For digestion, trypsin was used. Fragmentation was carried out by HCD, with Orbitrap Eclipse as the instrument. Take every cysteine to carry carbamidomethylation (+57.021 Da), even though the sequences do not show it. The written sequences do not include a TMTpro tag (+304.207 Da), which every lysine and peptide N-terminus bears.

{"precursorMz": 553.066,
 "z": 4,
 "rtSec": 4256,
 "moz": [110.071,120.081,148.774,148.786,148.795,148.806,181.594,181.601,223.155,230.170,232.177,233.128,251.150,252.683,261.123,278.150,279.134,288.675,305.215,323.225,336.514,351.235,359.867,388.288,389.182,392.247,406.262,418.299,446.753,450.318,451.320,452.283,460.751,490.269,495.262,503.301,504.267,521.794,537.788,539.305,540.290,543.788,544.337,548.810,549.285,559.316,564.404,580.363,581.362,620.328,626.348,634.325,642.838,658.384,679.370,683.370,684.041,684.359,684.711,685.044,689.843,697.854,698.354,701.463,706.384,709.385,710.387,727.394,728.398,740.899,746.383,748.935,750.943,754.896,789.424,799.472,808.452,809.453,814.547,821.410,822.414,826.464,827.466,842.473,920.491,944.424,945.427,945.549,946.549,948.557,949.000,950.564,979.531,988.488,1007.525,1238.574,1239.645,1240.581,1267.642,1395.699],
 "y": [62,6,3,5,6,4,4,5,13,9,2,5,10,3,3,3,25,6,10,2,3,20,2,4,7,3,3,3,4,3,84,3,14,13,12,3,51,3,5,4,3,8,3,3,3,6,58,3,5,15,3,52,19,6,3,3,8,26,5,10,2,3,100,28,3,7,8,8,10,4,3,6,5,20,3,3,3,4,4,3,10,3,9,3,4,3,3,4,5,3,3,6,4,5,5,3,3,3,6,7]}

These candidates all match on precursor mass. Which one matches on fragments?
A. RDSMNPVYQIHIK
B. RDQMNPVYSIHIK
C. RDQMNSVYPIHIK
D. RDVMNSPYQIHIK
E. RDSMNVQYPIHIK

RDVMNSPYQIHIK, listed as D.

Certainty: very high
Assignments: imm. H = 110.071, internal IH-CO = 223.155, internal PY-CO = 233.128, internal IH = 251.150, internal PY = 261.123, b2 2+ = 288.675, intact tag = 305.215, y3 2+ = 351.235, internal PYQ = 389.182, y1 = 451.320, b5 2+ = 460.751, b6-H2O 2+ = 495.262, b6 2+ = 504.267, b7-H2O 2+ = 543.788, prec-NH3 4+ = 548.810, b11 3+ = 549.285, b2-NH3 = 559.316, y2 = 564.404, b8 2+ = 634.325, b3-NH3 = 658.384, b9-NH3 2+ = 689.843, b9 2+ = 698.354, y3 = 701.463, b10-NH3 2+ = 746.383, b10 2+ = 754.896, b4-NH3 = 789.424, y11-H2O 2+ = 808.452, y4 = 814.547, b5 = 920.491, a6 = 979.531, b6 = 1007.525, a8 = 1239.645, b8 = 1267.642, b9 = 1395.699